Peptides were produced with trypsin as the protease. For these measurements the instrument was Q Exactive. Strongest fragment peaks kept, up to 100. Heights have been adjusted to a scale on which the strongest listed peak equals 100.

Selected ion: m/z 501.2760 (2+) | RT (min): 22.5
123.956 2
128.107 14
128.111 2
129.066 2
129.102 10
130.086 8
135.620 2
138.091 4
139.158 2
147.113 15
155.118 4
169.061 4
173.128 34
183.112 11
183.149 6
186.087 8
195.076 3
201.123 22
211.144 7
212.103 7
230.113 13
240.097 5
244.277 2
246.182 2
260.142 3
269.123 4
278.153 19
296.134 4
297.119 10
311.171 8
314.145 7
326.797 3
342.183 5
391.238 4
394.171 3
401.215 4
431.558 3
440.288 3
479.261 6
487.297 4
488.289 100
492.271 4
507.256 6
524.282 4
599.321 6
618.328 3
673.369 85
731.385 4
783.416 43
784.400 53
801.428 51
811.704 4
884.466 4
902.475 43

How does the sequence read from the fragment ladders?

At charge 2+, a precursor m/z of 501.2760 gives a neutral mass of 1000.537 Da.

Take water plus a proton (19.018) as the start and read the y series from the C-terminus:
y1 147.113: +128.095 = K
y2 278.153: +131.040 = M
y3 391.238: +113.085 = L/I
y4 488.289: +97.051 = P
y6 673.369: +185.080 = perhaps A + N, or G + Q (order unknown)
y7 801.428: +128.059 = Q
y8 902.475: +101.047 = T
Whole peptide (MH+) minus the last y ion: 99.07 = V

These singly charged ions give only part of the sequence: VTQ[185.080]PLMK. Mass does not tell L from I, so L stands for either.

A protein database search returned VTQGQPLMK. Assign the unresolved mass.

Gap 185.080 -> GQ (185.080)
Total: 1000.538 Da calculated, 1000.537 Da from the precursor.

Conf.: 99%
Fragment assignments: y4 = 488.29 | y6 = 673.37 | y7-NH3 = 784.40 | y7 = 801.43 | y8 = 902.48 | a2 = 173.13 | b2 = 201.12 | y2 = 278.15 | y1 = 147.11 | internal TQ = 230.11 | b2-H2O = 183.11 | y1-H2O = 129.10 | internal QG = 186.09 | b3-H2O = 311.17 | y1-NH3 = 130.09 | internal TQ-H2O = 212.10 | internal PL = 211.14 | internal QGQ = 314.15 | y5-NH3 = 599.32 | internal PL-CO = 183.15 | internal PLM = 342.18 | y8-H2O = 884.47 | y7^2 = 401.22 | prec-H2O^2 = 492.27 | y3 = 391.24 | y2-H2O = 260.14